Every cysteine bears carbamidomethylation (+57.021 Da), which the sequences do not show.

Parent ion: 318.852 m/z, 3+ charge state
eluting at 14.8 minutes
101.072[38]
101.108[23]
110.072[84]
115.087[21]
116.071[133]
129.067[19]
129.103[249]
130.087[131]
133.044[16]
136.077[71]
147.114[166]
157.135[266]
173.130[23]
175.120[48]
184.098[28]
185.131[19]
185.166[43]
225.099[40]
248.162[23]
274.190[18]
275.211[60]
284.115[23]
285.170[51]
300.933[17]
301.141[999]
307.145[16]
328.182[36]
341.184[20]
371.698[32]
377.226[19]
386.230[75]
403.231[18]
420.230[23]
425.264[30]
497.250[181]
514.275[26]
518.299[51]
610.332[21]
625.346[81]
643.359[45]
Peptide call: VISHAQATK
Estimated confidence: 0.99
Runners-up: none found
Modified residues: none; Formula: C41H71N13O13; Monoisotopic mass: 953.5294 Da; Explained intensity: 31%; Precursor neutral mass: 953.534 Da
Fragment assignments:
101.072[38] (immonium Q)
101.108[23] (immonium K)
110.072[84] (immonium H)
115.087[21] (?)
116.071[133] (y(2)-NH3(2+))
129.067[19] (?)
129.103[249] (y(1)-H2O)
130.087[131] (y(1)-NH3)
133.044[16] (?)
136.077[71] (?)
147.114[166] (y(1))
157.135[266] (?)
173.130[23] (?)
175.120[48] (?)
184.098[28] (?)
185.131[19] (?)
185.166[43] (a(2))
225.099[40] (?)
248.162[23] (y(2))
274.190[18] (?)
275.211[60] (?)
284.115[23] (?)
285.170[51] (?)
300.933[17] (?)
301.141[999] (?)
307.145[16] (?)
328.182[36] (y(6)(2+))
341.184[20] (?)
371.698[32] (y(7)(2+))
377.226[19] (?)
386.230[75] (?)
403.231[18] (?)
420.230[23] (?)
425.264[30] (?)
497.250[181] (?)
514.275[26] (?)
518.299[51] (y(5))
610.332[21] (?)
625.346[81] (?)
643.359[45] (?)

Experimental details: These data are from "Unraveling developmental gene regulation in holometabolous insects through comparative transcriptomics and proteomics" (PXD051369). This one is from Bombyx mori. Sample details: material: whole animal; time: egg, freshly laid (white); stage: egg. The proteins underwent trypsin digestion. Fragment spectra were generated by HCD and measured on Orbitrap Exploris 480.